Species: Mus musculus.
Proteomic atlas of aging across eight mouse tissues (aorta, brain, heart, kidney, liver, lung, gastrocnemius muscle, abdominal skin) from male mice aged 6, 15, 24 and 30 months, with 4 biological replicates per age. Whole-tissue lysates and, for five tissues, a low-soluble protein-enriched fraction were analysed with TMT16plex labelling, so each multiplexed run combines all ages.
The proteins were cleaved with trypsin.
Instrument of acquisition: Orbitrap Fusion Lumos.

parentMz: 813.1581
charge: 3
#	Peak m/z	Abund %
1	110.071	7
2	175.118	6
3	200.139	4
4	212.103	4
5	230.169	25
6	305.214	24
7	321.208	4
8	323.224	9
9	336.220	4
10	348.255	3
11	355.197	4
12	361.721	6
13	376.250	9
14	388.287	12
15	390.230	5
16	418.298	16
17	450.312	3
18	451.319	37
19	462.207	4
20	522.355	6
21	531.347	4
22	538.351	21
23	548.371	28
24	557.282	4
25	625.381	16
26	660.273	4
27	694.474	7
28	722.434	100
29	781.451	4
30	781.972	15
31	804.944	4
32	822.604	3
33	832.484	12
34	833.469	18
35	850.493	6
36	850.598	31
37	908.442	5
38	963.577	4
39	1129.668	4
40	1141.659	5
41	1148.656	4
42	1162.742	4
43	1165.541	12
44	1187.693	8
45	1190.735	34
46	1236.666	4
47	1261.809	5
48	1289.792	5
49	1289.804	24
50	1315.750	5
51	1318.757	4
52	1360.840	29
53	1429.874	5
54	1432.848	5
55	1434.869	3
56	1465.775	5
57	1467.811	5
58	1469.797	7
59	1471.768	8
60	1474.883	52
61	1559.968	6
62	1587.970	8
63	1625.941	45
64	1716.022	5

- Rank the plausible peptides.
  (tmtpro)-LK(tmtpro)PNEVANIQPSSK(tmtpro)
Posterior probability: 99%
Close rivals: none

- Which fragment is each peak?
  212.103 internal-PN
305.214 intact tag
361.721 y4(2+)
418.298 b1
451.319 y1
531.347 b4(2+)
538.351 y2
625.381 y3
722.434 y4
822.604 a2
832.484 y5-H2O
833.469 y5-NH3
850.493 y5
850.598 b2
963.577 y6
1148.656 y8
1162.742 a5
1190.735 b5
1261.809 a6
1289.804 b6
1360.840 b7
1474.883 b8
1559.968 a9
1587.970 b9
1716.022 b10